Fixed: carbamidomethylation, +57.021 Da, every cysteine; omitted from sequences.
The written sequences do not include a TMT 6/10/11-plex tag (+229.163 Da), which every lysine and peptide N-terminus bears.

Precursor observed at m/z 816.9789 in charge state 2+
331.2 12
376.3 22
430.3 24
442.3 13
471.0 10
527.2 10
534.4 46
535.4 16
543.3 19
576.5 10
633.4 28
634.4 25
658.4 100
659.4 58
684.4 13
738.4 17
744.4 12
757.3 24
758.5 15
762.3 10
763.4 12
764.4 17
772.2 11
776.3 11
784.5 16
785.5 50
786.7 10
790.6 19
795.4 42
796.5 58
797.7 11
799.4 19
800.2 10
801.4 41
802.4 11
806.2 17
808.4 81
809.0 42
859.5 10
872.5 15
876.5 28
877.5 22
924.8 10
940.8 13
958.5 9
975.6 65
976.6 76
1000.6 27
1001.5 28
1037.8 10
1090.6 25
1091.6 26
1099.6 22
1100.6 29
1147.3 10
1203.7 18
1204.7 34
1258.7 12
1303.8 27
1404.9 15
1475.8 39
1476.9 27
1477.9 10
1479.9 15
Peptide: TVLDVNEVGTK
P(correct): 99%
Modifications: only the fixed ones | Formula: C66[13C]8H127N15[15N]2O23 | Theoretical neutral mass: 1631.9500 Da | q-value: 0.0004 | From protein: Serpin family A member 4 (Serpina4, A0ABK0LIE8) | Taxon: Rattus norvegicus | Order not fixed by the main ion series: N6-E7, G9-T10
Ion assignments:
- b1, 331.2
- y1, 376.3
- b2, 430.3
- y3, 534.4
- y3 13C, 535.4
- b3, 543.3
- y4, 633.4
- b4, 658.4
- y5-H2O, 744.4
- b5, 757.3
- precursor-H2O++, 808.4
- y6, 876.5
- y7-NH3, 958.5
- y7, 975.6
- b7, 1000.6
- y8, 1090.6
- b8, 1099.6
- y9, 1203.7

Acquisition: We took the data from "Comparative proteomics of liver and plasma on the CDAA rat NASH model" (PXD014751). Species of origin: Rattus norvegicus. Recorded for this sample: strain: Han Wistar (RjHan:WI); time: 12 weeks on diet; diet: CDAA and CSAA animals mixed in one TMT plex. Proteins were subjected to digestion with trypsin. Instrument used: Orbitrap Fusion Lumos. Fragmentation used: CID. Fragments were measured at unit resolution, so match them within 0.5 m/z.